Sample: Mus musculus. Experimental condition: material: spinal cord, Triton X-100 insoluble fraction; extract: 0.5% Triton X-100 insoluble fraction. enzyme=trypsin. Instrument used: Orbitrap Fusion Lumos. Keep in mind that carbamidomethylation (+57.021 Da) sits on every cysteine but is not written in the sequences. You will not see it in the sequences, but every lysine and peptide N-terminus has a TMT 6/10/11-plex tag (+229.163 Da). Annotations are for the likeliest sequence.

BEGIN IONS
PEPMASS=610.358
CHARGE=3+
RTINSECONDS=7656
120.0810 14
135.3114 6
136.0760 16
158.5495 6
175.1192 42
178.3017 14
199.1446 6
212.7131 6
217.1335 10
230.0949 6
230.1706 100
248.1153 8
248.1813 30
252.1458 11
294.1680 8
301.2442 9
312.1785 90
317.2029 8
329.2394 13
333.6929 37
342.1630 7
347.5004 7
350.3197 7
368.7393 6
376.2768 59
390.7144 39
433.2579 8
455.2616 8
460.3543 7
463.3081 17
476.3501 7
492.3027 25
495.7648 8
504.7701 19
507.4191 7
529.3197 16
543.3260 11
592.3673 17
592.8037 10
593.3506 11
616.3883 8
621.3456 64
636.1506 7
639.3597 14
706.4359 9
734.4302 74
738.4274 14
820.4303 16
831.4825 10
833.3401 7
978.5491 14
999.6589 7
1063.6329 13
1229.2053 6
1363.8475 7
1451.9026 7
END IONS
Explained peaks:
ion	m/z
y1	175.1192
y2	312.1785
y5	639.3597
y6	738.4274
b1	329.2394
b2	492.3027
b3	621.3456
b4	734.4302
b5	831.4825
b6	978.5491
y2-18	294.1680
a1	301.2442
a3	593.3506
a4	706.4359
int. VV	199.1446
imm(F)	120.0810
imm(Y)	136.0760
tag ion	230.1706
Proposed sequence: VYELPFIVVLDHR
Assignment confidence: confident
Chemical formula: C85[13C]4H138N19[15N]O21; Theoretical neutral mass: 1828.0450 Da; Explained intensity: 53%; Cleavages seen: 10 of 12; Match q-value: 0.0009; Protein: Diacylglycerol lipase-beta (Daglb, Q91WC9); Protein positions: 353-365; Taxon: Mus musculus; Measured neutral mass: 1828.052 Da; Residues the ladder does not order: V9-D11